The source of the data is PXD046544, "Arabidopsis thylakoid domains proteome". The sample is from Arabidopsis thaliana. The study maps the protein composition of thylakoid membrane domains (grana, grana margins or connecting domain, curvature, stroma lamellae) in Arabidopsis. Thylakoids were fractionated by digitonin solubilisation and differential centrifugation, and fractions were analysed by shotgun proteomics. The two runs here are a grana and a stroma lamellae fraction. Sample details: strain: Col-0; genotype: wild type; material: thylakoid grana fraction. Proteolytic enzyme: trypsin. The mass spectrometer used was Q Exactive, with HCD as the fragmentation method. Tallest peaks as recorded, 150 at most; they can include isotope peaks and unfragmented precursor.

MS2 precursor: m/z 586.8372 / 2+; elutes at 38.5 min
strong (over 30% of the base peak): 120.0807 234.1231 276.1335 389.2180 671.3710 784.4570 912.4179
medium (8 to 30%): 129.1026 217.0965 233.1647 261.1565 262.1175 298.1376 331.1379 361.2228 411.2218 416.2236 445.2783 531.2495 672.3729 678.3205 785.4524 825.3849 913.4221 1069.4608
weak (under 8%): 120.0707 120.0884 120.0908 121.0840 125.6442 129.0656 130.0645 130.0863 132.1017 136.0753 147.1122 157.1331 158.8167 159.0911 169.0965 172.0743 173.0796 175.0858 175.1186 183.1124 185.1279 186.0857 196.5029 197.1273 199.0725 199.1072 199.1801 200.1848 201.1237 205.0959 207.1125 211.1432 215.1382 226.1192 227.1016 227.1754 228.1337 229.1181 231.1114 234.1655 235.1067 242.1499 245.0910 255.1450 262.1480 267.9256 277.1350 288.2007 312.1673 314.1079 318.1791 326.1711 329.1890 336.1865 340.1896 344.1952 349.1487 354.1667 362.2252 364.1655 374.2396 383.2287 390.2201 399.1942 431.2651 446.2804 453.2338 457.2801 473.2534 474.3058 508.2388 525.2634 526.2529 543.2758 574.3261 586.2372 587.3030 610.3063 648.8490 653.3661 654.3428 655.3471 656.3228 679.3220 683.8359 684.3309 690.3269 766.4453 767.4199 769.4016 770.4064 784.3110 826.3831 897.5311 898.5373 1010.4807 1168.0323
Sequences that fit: {"AGFIIPEALNK": "confident, 99%"}
Modifications: none | Chemical formula: C55H89N13O15 | Theoretical neutral mass: 1171.6601 Da | Precursor error: -0.2 ppm | Residues the ladder does not order: A1-G2
Interpreted peaks: 147.1122 y1; 261.1565 y2; 374.2396 y3; 445.2783 y4; 574.3261 y5; 671.3710 y6; 336.1865 y6++; 784.4570 y7; 897.5311 y8; 129.0656 b2; 276.1335 b3; 389.2180 b4; 129.1026 y1-H2O; 130.0863 y1-NH3; 653.3661 y6-H2O; 654.3428 y6-NH3; 766.4453 y7-H2O; 767.4199 y7-NH3; 361.2228 a4; 157.1331 int AL-CO; 185.1279 int AL; 199.1072 int PE-CO; 199.1801 int II-CO; 205.0959 int GF; 211.1432 int IP; 227.1016 int PE; 227.1754 int II; 228.1337 int LN; 298.1376 int PEA; 318.1791 int GFI; 411.2218 int IPEA; 431.2651 int GFII; 525.2634 int PEALN; 120.0807 imm(F); 121.0840 imm(F) iso1; 200.1848 int II-CO iso1; 277.1350 b3 iso1; 362.2252 a4 iso1; 390.2201 b4 iso1; 446.2804 y4 iso1; 655.3471 y6-NH3 iso1; 672.3729 y6 iso1; 898.5373 y8 iso1